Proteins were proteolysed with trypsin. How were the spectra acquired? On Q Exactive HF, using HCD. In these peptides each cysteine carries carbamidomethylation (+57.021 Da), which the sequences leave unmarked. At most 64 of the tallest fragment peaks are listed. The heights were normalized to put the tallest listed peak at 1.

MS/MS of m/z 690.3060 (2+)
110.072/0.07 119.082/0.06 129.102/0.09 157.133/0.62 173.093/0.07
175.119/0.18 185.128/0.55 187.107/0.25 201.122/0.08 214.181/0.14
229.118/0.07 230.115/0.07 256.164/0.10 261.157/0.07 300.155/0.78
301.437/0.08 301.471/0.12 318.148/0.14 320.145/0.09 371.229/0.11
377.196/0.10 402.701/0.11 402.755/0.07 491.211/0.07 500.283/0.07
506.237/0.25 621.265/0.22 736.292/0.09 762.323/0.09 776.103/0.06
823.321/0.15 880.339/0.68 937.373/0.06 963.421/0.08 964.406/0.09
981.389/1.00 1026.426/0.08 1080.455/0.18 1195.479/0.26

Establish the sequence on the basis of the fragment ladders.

Neutral mass 1378.597 Da (precursor m/z 690.3060, 2+).

y ladder, read from the C-terminal end, beginning with water plus a proton (19.018):
y1 175.119: +156.101 = R
y3 377.196: +202.077 = perhaps A + M, or D + S, or T + T (order unknown)
y4 506.237: +129.041 = E
y5 621.265: +115.028 = D
y6 736.292: +115.027 = D
y7 823.321: +87.029 = S
y8 880.339: +57.018 = G
y9 981.389: +101.050 = T
y10 1080.455: +99.066 = V
y11 1195.479: +115.024 = D
Gap between the last y ion and the whole peptide (MH+): 184.13 = perhaps A + L/I (order unknown)

Series: b; read from: N-terminus; start: a proton (1.007):
b2 185.128: +184.121 = perhaps A + L/I (order unknown)
b3 300.155: +115.027 = D

Combined: [184.121]DVTGSDDE[202.077]R. These steps give only the mass of each gap.

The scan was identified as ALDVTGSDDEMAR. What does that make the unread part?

AL accounts for the 184.121 gap (calc. 184.121).
MA accounts for the 202.077 gap (calc. 202.078).
The whole peptide comes to 1378.603 Da, against 1378.597 measured.

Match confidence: 99%
Matched peaks: y1 175.119; y3 377.196; y4 506.237; y5 621.265; y6 736.292; y7 823.321; y8 880.339; y9 981.389; y10 1080.455; y11 1195.479; b2 185.128; b3 300.155; a2 157.133; VT internal 201.122; LD internal 229.118